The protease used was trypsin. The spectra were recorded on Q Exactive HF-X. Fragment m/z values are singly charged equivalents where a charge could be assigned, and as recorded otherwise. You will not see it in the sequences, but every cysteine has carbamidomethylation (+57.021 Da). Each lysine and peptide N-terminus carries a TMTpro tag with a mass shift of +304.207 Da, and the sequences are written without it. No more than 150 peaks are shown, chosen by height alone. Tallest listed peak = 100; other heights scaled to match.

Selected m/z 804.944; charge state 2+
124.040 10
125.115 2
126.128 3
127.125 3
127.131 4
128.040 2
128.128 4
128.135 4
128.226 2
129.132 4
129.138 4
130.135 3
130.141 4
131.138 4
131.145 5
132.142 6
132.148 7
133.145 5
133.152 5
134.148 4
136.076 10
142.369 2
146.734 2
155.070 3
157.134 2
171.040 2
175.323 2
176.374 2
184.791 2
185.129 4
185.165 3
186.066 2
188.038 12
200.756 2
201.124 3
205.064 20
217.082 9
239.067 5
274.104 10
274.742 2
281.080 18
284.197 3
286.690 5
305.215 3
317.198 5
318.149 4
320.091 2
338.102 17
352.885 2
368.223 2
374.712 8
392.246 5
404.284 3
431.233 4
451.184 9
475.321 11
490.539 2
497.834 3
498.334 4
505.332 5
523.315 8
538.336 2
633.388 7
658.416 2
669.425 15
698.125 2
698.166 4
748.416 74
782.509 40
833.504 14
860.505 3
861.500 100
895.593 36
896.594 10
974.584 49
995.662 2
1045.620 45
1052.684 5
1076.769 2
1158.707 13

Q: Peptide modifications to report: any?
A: Affirmative: oxidation on M11.

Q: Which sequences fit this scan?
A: SLQDIIAILGM(+15.99)D
Certainty: 0.99
Alternatives: none found

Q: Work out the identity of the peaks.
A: 126.128 -> reporter | 127.125 -> reporter | 127.131 -> reporter | 128.128 -> reporter | 128.135 -> reporter | 129.132 -> reporter | 129.138 -> reporter | 130.135 -> reporter | 130.141 -> reporter | 131.138 -> reporter | 131.145 -> reporter | 132.142 -> reporter | 132.148 -> reporter | 133.145 -> reporter | 133.152 -> reporter | 134.148 -> reporter | 157.134 -> IA-28 internal | 185.129 -> IA internal | 205.064 -> GM(+15.99) internal | 217.082 -> y2-64 | 274.104 -> y3-64 | 281.080 -> y2 | 284.197 -> ILG internal | 305.215 -> whole tag | 318.149 -> LGM(+15.99) internal | 320.091 -> y3-18 | 338.102 -> y3 | 392.246 -> b1 | 431.233 -> ILGM(+15.99) internal | 451.184 -> y4 | 505.332 -> b2 | 633.388 -> b3 | 748.416 -> b4 | 833.504 -> a5 | 861.500 -> b5 | 974.584 -> b6 | 1045.620 -> b7 | 1158.707 -> b8

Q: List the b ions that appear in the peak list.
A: b1, b2, b3, b4, b5, b6, b7 and b8.

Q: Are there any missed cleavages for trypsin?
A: Count: 0.

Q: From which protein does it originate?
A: ATP synthase subunit beta (ATP5F1B, A0A9F2N623), residues 435 to 446.

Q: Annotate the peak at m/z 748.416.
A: m/z 748.416 is assigned as b4, that is, the first 4 residues (SLQD), charge 1+.